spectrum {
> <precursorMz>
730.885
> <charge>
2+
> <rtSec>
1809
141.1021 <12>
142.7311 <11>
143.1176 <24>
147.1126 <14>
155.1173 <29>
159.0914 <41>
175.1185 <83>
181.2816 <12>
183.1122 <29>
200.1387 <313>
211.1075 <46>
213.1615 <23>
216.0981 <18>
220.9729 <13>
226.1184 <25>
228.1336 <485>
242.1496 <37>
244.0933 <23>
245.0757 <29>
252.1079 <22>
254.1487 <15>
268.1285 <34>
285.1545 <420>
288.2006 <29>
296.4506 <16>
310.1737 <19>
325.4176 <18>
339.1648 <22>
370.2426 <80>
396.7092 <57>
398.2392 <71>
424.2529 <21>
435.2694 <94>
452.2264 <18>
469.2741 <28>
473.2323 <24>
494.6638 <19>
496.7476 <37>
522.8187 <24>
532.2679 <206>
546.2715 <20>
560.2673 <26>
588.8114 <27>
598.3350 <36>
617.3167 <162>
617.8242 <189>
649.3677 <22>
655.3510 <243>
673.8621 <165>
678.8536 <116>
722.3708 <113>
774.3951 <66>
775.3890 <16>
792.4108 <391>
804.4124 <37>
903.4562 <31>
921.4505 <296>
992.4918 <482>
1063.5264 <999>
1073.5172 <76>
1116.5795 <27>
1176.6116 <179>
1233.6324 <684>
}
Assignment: NLGIAAEHGYFIR 0.50; alternatively NLGLAAEHGYFIR 0.50
Mass alone cannot separate the I and L versions.
Assignments (top candidate): 175.1185 = y1, 200.1387 = a2, 211.1075 = b2-NH3, 228.1336 = b2, 242.1496 = GIA internal, 268.1285 = b3-NH3, 285.1545 = b3, 288.2006 = y2, 370.2426 = a4, 396.7092 = y6++, 398.2392 = b4, 435.2694 = y3, 452.2264 = y7-H2O++, 469.2741 = b5, 496.7476 = y8++, 532.2679 = y9++, 588.8114 = y10++, 598.3350 = y4, 617.3167 = y11++, 617.8242 = y11++ isotope, 655.3510 = y5, 673.8621 = y12++, 722.3708 = precursor-NH3++, 775.3890 = y6-NH3, 792.4108 = y6, 921.4505 = y7, 992.4918 = y8, 1063.5264 = y9, 1176.6116 = y10, 1233.6324 = y11

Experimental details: The sample is from Arabidopsis thaliana. Digest: trypsin.